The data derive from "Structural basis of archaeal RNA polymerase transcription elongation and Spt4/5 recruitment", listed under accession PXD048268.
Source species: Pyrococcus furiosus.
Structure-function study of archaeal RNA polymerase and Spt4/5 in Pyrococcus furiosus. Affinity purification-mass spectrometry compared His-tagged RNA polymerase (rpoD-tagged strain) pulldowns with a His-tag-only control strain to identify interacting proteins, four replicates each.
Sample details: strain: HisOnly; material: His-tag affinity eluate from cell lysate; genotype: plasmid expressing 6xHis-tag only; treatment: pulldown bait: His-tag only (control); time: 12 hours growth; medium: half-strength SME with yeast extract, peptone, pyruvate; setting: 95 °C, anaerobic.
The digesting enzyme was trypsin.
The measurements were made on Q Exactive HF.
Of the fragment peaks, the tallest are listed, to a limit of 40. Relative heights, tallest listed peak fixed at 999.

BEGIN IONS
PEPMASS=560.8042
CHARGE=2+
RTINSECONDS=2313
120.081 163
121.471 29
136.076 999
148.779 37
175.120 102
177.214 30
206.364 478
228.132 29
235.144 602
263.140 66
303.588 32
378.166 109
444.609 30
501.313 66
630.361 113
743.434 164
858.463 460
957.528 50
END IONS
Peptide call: YVDIENLVR - almost certain, 99%
Chemical formula: C50H81N13O16; Calculated mass: 1119.5924 Da; Error: +1.3 ppm; Intensity explained: 78%; Protein's organism: Pyrococcus furiosus; Order taken from the database: N6-V8
Marked peaks:
136.076 → imm Y
175.120 → y1
228.132 → int. NL
235.144 → a2
263.140 → b2
378.166 → b3
501.313 → y4
630.361 → y5
743.434 → y6
858.463 → y7
957.528 → y8